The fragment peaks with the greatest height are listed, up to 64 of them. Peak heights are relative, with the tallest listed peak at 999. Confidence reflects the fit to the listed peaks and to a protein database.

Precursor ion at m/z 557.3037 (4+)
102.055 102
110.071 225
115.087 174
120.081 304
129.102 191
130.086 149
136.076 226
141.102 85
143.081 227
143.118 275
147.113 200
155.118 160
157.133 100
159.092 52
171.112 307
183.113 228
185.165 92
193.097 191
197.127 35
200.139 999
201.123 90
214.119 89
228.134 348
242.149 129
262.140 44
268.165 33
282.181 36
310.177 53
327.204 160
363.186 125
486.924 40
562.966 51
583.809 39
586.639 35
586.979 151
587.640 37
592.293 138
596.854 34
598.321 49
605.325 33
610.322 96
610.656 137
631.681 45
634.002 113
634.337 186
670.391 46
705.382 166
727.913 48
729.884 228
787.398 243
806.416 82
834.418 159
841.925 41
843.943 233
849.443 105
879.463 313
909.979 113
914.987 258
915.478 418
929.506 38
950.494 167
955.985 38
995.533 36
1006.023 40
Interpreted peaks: 102.055 -> Imm-E | 110.071 -> Imm-H | 115.087 -> internal-AA-28 | 120.081 -> Imm-F | 129.102 -> y1-18 | 130.086 -> y1-17 | 143.081 -> internal-AA | 143.118 -> internal-VA-28 | 147.113 -> y1 | 171.112 -> internal-VA | 200.139 -> a2 | 214.119 -> internal-AAA | 228.134 -> b2 | 242.149 -> internal-VAA | 262.140 -> y2 | 310.177 -> b3-17 | 327.204 -> b3 | 363.186 -> y3 | 486.924 -> y12^3 | 562.966 -> y14^3 | 586.639 -> y15^3 | 592.293 -> y5 | 610.322 -> y16^3 | 610.656 -> y16^3+i | 634.002 -> y17^3 | 634.337 -> y17^3+i | 705.382 -> y6 | 729.884 -> y12^2 | 787.398 -> y13^2 | 834.418 -> y7 | 843.943 -> y14^2 | 879.463 -> y15^2 | 914.987 -> y16^2 | 950.494 -> y17^2
Peptide candidates:
- NLVAAAIDARIFHELTQTDK (very strong, 99%)
PTMs: none
Formula: C98H160N28O31
Calculated mass: 2225.1804 Da
Error: +2.4 ppm
Protein's organism: Homo sapiens
Neutral mass: 2225.186 Da
Order taken from the database: N1-L2, A9-H13, T16-Q17

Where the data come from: Biological source: Homo sapiens. MS/MS fragmentation: HCD.